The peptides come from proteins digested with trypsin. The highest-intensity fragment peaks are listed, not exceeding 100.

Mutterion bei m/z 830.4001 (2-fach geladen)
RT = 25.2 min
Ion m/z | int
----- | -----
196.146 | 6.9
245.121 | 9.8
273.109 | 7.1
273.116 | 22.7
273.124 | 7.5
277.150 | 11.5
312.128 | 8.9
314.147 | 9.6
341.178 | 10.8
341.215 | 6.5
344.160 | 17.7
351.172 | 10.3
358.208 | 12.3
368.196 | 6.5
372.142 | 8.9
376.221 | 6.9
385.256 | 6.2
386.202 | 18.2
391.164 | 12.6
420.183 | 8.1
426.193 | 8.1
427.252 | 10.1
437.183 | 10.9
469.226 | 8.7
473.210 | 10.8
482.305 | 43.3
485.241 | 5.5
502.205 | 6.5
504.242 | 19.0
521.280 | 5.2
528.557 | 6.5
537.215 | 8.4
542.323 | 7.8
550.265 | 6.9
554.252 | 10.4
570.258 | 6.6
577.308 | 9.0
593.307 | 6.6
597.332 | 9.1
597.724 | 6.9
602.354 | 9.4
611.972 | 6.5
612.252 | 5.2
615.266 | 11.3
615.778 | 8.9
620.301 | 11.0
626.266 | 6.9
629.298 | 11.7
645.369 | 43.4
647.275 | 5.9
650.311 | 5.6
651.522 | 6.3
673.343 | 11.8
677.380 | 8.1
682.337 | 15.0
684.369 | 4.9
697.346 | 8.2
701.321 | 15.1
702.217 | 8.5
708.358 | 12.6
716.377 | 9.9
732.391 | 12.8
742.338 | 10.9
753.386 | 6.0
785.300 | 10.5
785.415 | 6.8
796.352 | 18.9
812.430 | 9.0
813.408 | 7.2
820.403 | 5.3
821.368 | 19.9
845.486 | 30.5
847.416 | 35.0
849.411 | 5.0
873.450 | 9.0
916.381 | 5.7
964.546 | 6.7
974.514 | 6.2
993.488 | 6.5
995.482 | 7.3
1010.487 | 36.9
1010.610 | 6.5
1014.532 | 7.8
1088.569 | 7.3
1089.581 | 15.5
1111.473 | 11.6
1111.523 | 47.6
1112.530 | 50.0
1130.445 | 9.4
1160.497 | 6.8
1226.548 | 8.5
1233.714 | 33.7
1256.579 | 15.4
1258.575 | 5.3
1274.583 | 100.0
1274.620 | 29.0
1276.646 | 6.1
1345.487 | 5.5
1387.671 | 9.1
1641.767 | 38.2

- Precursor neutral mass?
  The m/z less the proton mass (1.00728), all multiplied by 2, is 1658.786 Da.

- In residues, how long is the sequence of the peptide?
  Residues: 14.

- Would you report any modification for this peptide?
  No, there is none to report.

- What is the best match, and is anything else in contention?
  SGQIYTYDDSLIER
Estimated confidence: very strong

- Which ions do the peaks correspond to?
  1274.583 [y10], 1112.530 [y9 M+1], 1111.523 [y9], 1010.487 [y8], 847.416 [y7], 273.116 [b3], 796.352 [b7-NH3], 386.202 [b4], 1256.579 [y10-H2O], 732.391 [y6], 358.208 [a4], 245.121 [a3], 1130.445 [b10], 1387.671 [y11], 368.196 [b4-H2O], 650.311 [b6]
Probably mixed in: ILSQQGGETVYPLPR, charge 2, m/z 829.45; its peaks: 385.256 [y3], 482.305 [y4], 645.369 [y5], 684.369 [b7], 813.408 [b8], 845.486 [y7], 1088.569 [y10]